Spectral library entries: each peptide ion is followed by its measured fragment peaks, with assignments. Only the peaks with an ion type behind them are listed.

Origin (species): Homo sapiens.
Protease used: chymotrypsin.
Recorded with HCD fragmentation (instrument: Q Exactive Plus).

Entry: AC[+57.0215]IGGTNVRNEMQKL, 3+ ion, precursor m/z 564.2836
101.071 9 imm Q
102.055 4 imm E
104.053 5 imm M
132.102 4 y1
133.043 5 imm C(cam)
204.080 34 a2
232.075 100 b2
243.170 4 y2-17
260.196 31 y2
345.159 5 b3
370.244 4 y3-18
371.230 6 y3-17
388.255 3 y3
519.293 5 y4
608.306 4 y10-17^2
645.333 10 y11^2
664.842 13 y12-18^2
665.336 22 y12-17^2
673.845 94 y12^2
721.876 11 y13-17^2
730.386 60 y13^2
918.476 3 y7
P(correct): 0.99

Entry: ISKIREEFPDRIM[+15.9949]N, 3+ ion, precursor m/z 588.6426
102.055 5 imm E
120.081 22 imm F
133.061 7 y1
173.128 19 a2
201.123 14 b2
216.097 3 y2-64
216.134 8 SK internal
280.096 3 y2
349.186 5 y6-64^2
381.184 17 y6^2
428.747 5 b7^2
502.285 8 b8^2
521.936 5 y12^3
549.282 6 y4
550.947 13 y13^3
567.310 6 p-64^3
567.644 8 p-64^3 isotope
582.636 3 p-18^3
582.970 5 p-17^3
583.305 7 p-17^3 isotope
661.815 5 y10^2
664.302 7 y5
677.849 5 b11-17^2
686.360 12 b11^2
697.362 14 y6-64
709.840 3 y11-17^2
718.352 20 y11^2
744.328 3 y6-17
750.402 19 y12-64^2
761.358 32 y6
773.887 10 y12-17^2
782.399 32 y12^2
793.917 48 y13-64^2
816.423 4 b13^2
816.917 12 y13-18^2
817.407 24 y13-17^2
825.915 100 y13^2
844.426 3 y7-64
856.484 8 b7
908.423 5 y7
1003.560 8 b8
P(correct): 0.99

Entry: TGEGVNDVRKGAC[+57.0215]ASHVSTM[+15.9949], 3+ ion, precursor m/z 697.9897
102.055 37 imm E
110.071 31 imm H
129.066 15 GA internal
131.082 26 a2
159.076 99 b2
166.053 100 y1
187.071 24 GE internal
203.103 17 y2-64
267.100 67 y2
270.108 14 b3-18
271.139 15 GVN internal
288.117 24 b3
345.140 35 b4
354.132 32 y3
592.807 13 b12^2
664.305 20 b13-17^2
692.311 23 p-17^3
692.647 42 p-17^3 isotope
710.342 57 y13^2
820.379 56 b16^2
824.882 92 y15^2
869.907 45 b17^2
870.923 37 y17-64^2
893.922 19 y17-18^2
902.919 50 y17^2
995.944 24 y19^2
P(correct): 0.99